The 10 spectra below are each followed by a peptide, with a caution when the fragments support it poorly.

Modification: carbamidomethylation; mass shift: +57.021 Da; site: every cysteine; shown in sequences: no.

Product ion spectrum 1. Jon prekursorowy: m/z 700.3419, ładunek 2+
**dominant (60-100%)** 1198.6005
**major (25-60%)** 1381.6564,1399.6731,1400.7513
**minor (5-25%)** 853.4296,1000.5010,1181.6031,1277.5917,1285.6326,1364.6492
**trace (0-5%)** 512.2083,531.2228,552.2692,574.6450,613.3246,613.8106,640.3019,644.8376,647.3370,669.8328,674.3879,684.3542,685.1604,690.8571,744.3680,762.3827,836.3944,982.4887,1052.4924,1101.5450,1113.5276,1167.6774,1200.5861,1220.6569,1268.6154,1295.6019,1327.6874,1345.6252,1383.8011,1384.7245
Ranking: {"NSPTFKSFEEK[hydroxyisobutyryl]": 0.60, "NSPTFK[hydroxyisobutyryl]SFEEK": 0.25}
The doubt is over which residue is modified.
Assignments (best match):
1198.60,y(9)
1399.67,precursor
1285.63,y(10)
853.43,y(6)
1000.50,y(7)
1101.55,y(8)
744.37,b(7)-H2O
982.49,y(7)-H2O
762.38,b(7)
1268.62,y(10)-NH3

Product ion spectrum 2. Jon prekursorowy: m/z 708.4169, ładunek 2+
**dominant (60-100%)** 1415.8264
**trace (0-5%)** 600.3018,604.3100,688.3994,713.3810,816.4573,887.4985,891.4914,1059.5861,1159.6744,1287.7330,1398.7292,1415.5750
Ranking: {"KQTK[Lactyl]GLYPAPLK": 0.35}
Assignments:
1415.83,precursor
1059.59,b(9)
1287.73,y(11)
688.40,y(6)
891.49,b(7)
1159.67,y(10)

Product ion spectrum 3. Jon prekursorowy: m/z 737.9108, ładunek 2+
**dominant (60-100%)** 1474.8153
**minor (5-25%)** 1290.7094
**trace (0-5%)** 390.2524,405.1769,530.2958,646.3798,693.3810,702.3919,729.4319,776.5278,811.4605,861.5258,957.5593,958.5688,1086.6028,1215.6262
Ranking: {"ALGFEPK[hydroxyisobutyryl]KEEIK": 0.75, "ALGFEPKK[hydroxyisobutyryl]EEIK": 0.10}
The doubt is over which residue is modified.
Assignments (best match):
1290.71,y(10)
958.57,b(8) 13C
1086.60,b(9)
957.56,b(8)
646.38,y(5)
702.39,y(11)²⁺
1215.63,b(10)
693.38,y(11)-H2O²⁺

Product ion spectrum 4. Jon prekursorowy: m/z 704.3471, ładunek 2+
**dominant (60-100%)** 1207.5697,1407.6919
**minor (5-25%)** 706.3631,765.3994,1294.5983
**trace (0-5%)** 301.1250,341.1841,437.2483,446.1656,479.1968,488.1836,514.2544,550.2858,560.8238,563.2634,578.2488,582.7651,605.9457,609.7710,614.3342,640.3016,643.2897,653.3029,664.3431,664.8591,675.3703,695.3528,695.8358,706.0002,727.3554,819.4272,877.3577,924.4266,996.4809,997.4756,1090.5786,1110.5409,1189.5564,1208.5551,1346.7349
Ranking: {"ISPDTETSK[hydroxyisobutyryl]TDK": 0.20, "ISPDTETSKTDK[hydroxyisobutyryl]": 0.15}
The doubt is over which residue is modified.
Assignments (best match):
1207.57,y(10)
1407.69,precursor
1294.60,y(11)
765.40,y(6)
1189.56,y(10)-H2O
695.35,precursor-H2O²⁺
664.34,y(5)
695.84,precursor-NH3²⁺
643.29,b(6)
514.25,b(5)

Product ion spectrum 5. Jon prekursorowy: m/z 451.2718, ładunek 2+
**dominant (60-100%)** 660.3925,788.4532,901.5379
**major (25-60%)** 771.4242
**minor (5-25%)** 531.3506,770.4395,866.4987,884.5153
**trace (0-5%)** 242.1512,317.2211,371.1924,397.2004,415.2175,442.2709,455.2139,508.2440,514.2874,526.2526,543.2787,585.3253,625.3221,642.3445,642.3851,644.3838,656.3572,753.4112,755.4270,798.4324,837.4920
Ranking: {"IQEK[hydroxyisobutyryl]AVK": 0.90}
Assignments:
660.39,y(5)
788.45,y(6)
901.54,precursor
771.42,y(6)-NH3
531.35,y(4)
770.44,y(6)-H2O
242.15,b(2)
642.39,y(5)-H2O
656.36,b(5)
415.22,internal EK[hydroxyisobutyryl]A
317.22,y(3)
755.43,b(6)
585.33,b(4)
543.28,internal QEK[hydroxyisobutyryl]A
442.27,precursor-H2O²⁺
514.29,internal EK[hydroxyisobutyryl]AV
371.19,b(3)

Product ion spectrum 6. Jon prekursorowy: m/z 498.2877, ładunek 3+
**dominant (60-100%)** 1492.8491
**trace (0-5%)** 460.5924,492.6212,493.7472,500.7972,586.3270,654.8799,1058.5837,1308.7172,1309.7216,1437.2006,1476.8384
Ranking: {"LAHLK[hydroxyisobutyryl]TIHTSTGK": 0.35}
Assignments:
1308.72,y(11)
1058.58,y(9)
492.62,precursor-NH3³⁺
654.88,y(11)²⁺
460.59,y(12)³⁺
500.80,b(8)²⁺
586.33,y(10)²⁺

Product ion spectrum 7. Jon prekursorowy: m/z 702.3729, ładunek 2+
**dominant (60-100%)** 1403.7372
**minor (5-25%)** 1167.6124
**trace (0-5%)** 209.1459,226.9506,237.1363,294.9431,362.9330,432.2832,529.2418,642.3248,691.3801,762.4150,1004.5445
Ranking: {"HVYEIACVK[hydroxyisobutyryl]AK": 0.85}
Assignments:
1403.74,precursor
1167.61,y(9)
1004.54,y(8)
432.28,y(3)
529.24,b(4)
762.42,y(6)
237.14,b(2)
691.38,y(5)
642.32,b(5)

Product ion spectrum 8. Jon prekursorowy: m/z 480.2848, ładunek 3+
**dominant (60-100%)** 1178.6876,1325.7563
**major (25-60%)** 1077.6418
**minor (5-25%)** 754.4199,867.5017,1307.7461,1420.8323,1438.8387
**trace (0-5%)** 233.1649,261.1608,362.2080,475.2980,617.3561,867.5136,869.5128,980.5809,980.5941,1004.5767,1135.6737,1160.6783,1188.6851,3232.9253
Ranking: {"IFTPLLHK[Lactyl]IER": 0.85}
Assignments:
1178.69,y(9)
1325.76,y(10)
1077.64,y(8)
1438.84,precursor
1307.75,y(10)-H2O
754.42,y(5)
867.50,y(6)
617.36,y(4)
261.16,b(2)
1135.67,b(9)
1160.68,y(9)-H2O
362.21,b(3)
980.59,y(7)
233.16,a(2)
1004.58,b(8)-H2O

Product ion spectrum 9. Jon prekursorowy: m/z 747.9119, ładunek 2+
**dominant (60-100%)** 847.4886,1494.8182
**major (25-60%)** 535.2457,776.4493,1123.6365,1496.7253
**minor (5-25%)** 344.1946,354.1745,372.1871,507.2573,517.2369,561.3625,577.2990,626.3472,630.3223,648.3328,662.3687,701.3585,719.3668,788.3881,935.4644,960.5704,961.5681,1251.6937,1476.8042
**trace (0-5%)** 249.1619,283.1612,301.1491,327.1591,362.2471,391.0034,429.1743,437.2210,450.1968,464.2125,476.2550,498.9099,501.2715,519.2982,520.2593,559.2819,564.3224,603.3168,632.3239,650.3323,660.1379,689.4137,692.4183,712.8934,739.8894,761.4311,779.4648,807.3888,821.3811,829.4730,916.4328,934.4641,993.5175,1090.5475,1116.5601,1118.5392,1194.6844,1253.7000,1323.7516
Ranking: {"ATAGAYIASQTVK[hydroxyisobutyryl]K": 0.90}
Assignments:
847.49,y(7)
1494.82,precursor
776.45,y(6)
1123.64,y(9)
535.25,b(6)
648.33,b(7)
961.57,y(8) 13C
960.57,y(8)
354.17,b(5)-H2O
630.32,b(7)-H2O
372.19,b(5)
701.36,b(8)-H2O
517.24,b(6)-H2O
719.37,b(8)
344.19,a(5)
561.36,y(4)
507.26,a(6)
788.39,b(9)-H2O
1251.69,y(11)
626.35,y(11)²⁺
689.41,y(5)
301.15,b(4)
934.46,b(10)
1116.56,b(12)-H2O
1194.68,y(10)
829.47,y(7)-H2O

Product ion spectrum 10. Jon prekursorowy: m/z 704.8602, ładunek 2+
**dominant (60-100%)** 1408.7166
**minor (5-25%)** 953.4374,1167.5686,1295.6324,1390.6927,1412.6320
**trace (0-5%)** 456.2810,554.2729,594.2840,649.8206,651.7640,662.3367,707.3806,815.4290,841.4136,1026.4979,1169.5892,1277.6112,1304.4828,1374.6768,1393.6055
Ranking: {"IQK[hydroxyisobutyryl]DMLNEGFK": 0.90}
Assignments:
1408.72,precursor
1167.57,y(9)
953.44,y(8)
1295.63,y(10)
456.28,b(3)
594.28,y(5)
815.43,b(6)
1277.61,y(10)-H2O
554.27,b(4)-NH3
707.38,y(6)

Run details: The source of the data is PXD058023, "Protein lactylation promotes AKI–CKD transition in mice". Biological source: Mus musculus. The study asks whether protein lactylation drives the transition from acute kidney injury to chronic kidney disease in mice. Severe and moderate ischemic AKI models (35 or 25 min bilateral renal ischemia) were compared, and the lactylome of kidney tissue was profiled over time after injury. enzyme=trypsin. The instrument was timsTOF Pro. Peaks come from MaxQuant's processed lists, in which most multiply charged fragments are given as 1+.